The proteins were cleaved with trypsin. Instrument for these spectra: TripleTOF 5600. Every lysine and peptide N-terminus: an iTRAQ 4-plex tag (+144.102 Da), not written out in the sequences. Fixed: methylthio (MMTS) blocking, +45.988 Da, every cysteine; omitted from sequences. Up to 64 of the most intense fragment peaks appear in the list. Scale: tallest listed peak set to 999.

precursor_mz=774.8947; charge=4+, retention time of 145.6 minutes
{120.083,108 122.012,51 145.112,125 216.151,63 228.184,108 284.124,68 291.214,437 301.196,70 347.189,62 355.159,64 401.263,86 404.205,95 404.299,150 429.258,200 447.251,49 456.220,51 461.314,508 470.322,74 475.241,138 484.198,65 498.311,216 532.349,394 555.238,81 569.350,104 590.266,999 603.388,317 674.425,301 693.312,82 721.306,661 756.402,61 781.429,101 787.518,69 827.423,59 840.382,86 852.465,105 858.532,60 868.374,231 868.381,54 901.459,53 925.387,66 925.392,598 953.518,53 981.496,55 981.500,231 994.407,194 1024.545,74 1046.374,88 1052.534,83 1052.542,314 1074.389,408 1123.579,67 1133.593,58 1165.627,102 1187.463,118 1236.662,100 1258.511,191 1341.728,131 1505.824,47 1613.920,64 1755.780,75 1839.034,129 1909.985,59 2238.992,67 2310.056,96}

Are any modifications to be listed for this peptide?
No, nothing to report.

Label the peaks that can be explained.
mz,ion
291.214,y1 +K
404.299,y2 +L
461.314,y3 +G
532.349,y4 +A
603.388,y5 +A
674.425,y6 +A
787.518,y7 +I
858.532,y8 +A
1341.728,y13
1613.920,y14 +K
1839.034,y16 +PQ
347.189,b2 +AM
404.205,b3 +G
475.241,b4 +A
590.266,b5 +D
721.306,b6 +M
868.381,b7 +F
925.392,b8 +G
1074.389,b9 +C
1187.463,b10 +L
1258.511,b11 +A
1755.780,b14 +PQK
2238.992,b19
2310.056,b20 +A
693.312,a6
840.382,a7
355.159,internal-PGEA
484.198,internal-PGEAE
498.311,internal-PQK
555.238,internal-PGEAEA
569.350,internal-APQK
781.429,internal-PQKPGE
120.083,F immonium

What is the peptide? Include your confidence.
1) AMGADMFGCLAPQKPGEAEAIAAAGLK: 0.99

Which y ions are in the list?
y1, y2, y3, y4, y5, y6, y7, y8, y13, y14 and y16.